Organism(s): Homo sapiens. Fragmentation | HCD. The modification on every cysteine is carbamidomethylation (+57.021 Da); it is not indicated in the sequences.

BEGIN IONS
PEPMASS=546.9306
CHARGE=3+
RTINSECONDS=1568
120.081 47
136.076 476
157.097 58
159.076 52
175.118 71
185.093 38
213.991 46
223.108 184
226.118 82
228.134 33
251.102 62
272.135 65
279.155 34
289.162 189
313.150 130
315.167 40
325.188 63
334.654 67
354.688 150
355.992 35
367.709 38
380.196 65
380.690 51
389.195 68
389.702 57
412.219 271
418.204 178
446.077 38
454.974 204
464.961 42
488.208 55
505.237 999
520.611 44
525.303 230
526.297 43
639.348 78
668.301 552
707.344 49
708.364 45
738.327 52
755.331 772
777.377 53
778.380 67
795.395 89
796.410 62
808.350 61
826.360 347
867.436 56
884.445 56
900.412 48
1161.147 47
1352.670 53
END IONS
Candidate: SPQVLNSSASYSENR
Conf.: 99%
Close rivals: n/a
Chemical formula: C67H107N21O27; Calculated monoisotopic mass: 1637.7645 Da; Explained intensity: 79%
Assignments: 175.12: y1+ +R; 289.16: y2+ +N; 418.20: y3+ +E; 505.24: y4+ +S; 668.30: y5+ +Y; 334.65: y5++; 755.33: y6+ +S; 826.36: y7+ +A; 185.09: b2+ +SP; 313.15: b3+ +Q; 412.22: b4+ +V; 525.30: b5+ +L; 639.35: b6+ +N; 884.45: b9+ +SSA; 272.14: y2-NH3+; 488.21: y4-NH3+; 808.35: y7-H2O+; 708.36: b7-H2O+; 795.40: b8-H2O+; 157.10: a2+; 159.08: int. SA; 223.11: int. SY-CO; 226.12: int. PQ; 228.13: int. QV; 251.10: int. SY; 315.17: int. LNS; 325.19: int. PQV; 136.08: imm Y